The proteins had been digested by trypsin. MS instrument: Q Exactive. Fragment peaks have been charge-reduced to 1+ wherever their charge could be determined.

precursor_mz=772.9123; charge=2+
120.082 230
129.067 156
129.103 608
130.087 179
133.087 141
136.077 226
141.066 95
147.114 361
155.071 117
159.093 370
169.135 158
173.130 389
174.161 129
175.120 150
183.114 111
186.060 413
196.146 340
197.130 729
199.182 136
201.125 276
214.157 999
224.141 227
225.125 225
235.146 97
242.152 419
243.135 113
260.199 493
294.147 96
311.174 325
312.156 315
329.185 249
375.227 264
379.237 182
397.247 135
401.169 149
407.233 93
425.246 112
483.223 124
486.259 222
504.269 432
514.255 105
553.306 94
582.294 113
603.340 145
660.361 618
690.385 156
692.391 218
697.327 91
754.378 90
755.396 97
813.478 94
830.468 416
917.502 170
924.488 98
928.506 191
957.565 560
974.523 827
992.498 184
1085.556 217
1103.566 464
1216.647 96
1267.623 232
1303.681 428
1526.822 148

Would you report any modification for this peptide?
No reportable modification.

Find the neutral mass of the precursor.
1543.810 Da, calculated as (m/z − 1.00728) × 2.

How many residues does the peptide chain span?
Length: 15 residues.

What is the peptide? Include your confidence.
QLSLEGSGLGVEDLK (confidence 0.99)

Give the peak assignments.
147.114 y(1), 260.199 y(2), 375.227 y(3), 504.269 y(4), 603.340 y(5), 660.361 y(6), 830.468 y(8), 917.502 y(9), 974.523 y(10), 1103.566 y(11), 1216.647 y(12), 1303.681 y(13), 242.152 b(2), 329.185 b(3), 129.103 y(1)-H2O, 130.087 y(1)-NH3, 486.259 y(4)-H2O, 1085.556 y(11)-H2O, 224.141 b(2)-H2O, 225.125 b(2)-NH3, 311.174 b(3)-H2O, 312.156 b(3)-NH3, 425.246 b(4)-NH3, 553.306 b(5)-H2O, 754.378 b(8)-H2O, 924.488 b(10)-H2O, 1267.623 b(13)-H2O, 214.157 a(2), 173.130 LS-CO internal, 183.114 LS-H2O internal, 201.125 LS internal, 243.135 LE internal, 401.169 GVED internal

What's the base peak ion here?
The m/z 214.157 peak is a(2), meaning the first 2 residues (QL), charge 1+, minus CO.

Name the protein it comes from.
Synergin gamma (SYNRG, Q9UMZ2), residues 750 to 764.